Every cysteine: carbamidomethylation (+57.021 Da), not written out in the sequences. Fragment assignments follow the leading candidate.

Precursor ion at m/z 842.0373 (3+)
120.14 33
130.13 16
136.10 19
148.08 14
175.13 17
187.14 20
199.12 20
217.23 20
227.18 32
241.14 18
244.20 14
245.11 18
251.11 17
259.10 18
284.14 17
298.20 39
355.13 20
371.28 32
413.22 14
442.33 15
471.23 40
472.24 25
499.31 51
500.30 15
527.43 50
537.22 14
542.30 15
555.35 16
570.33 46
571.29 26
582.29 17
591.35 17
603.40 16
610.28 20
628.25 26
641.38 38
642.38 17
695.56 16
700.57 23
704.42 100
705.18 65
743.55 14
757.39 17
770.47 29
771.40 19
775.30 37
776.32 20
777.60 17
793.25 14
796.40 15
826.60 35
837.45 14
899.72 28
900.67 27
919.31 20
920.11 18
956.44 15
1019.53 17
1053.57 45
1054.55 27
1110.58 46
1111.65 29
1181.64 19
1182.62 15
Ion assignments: 175.13 -> y(1) | 371.28 -> y(3) | 442.33 -> y(4) | 499.31 -> y(5) | 570.33 -> y(6) | 641.38 -> y(7) | 770.47 -> y(8) | 956.44 -> y(10) | 1053.57 -> y(11) | 527.43 -> y(11)(2+) | 1110.58 -> y(12) | 1181.64 -> y(13) | 591.35 -> y(13)(2+) | 704.42 -> y(15)(2+) | 826.60 -> y(17)(2+) | 695.56 -> y(15)-18(2+) | 628.25 -> b(7)-98 | 775.30 -> b(8)-98 | 1019.53 -> b(10)-98 | 120.14 -> Imm-F | 500.30 -> y(5) iso1 | 642.38 -> y(7) iso1 | 776.32 -> b(8)-98 iso1 | 1054.55 -> y(11) iso1 | 1111.65 -> y(12) iso1 | 1182.62 -> y(13) iso1
Call: DS[+79.9663]PSSTAFPFPEAGPGEEAAGAPVR
Confidence in the match: 60%
Lower-ranked matches: DSPS[+79.9663]STAFPFPEAGPGEEAAGAPVR (15%); DSPSS[+79.9663]TAFPFPEAGPGEEAAGAPVR (15%); DSPSST[+79.9663]AFPFPEAGPGEEAAGAPVR (10%)
These differ only in where the modification sits.
Protein match: Formin-2 (FMN2, Q9NZ56)

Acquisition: The sample under study is from Homo sapiens. Conditions of this sample: material: fresh frozen brain tissue; clinical group: normal brain. The peptides were measured on Orbitrap Fusion Lumos. Fragment masses are of low resolution, good to about 0.5 m/z.